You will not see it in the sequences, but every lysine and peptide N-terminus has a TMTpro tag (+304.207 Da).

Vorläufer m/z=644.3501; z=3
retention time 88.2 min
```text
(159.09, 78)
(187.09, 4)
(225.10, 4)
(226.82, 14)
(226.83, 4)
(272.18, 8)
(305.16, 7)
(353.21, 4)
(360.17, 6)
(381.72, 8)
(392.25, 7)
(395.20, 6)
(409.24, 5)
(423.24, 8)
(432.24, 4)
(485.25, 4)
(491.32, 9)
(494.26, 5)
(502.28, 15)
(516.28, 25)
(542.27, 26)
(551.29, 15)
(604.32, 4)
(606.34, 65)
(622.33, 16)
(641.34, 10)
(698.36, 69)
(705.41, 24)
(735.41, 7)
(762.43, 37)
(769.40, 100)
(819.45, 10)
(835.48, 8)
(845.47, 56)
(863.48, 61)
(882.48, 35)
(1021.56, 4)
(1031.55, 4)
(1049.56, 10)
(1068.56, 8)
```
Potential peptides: {"SVDVGTWIAGVGYRF": "99%"}
Mods: only the fixed ones | Calculated monoisotopic mass: 1930.0273 Da | Error: +0.6 ppm | Matched intensity: 79% | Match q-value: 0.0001 | Neutral mass: 1930.028 Da | Order not shown by the fragments: Y13-F15
Ions assigned: 769.40: y7; 159.09: Imm-W; 698.36: y6; 606.34: b3; 863.48: b6; 845.47: b6-H2O; 762.43: b5; 882.48: y8; 542.27: y4; 705.41: b4; 1049.56: b7; 641.34: y5; 491.32: b2; 1068.56: y9; 835.48: a6; 392.25: b1; 305.16: y2-NH3; 485.25: y3; 1031.55: b7-H2O; 1021.56: a7

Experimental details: The peptides come from proteins digested with trypsin. The measurements were made on Orbitrap Fusion Lumos.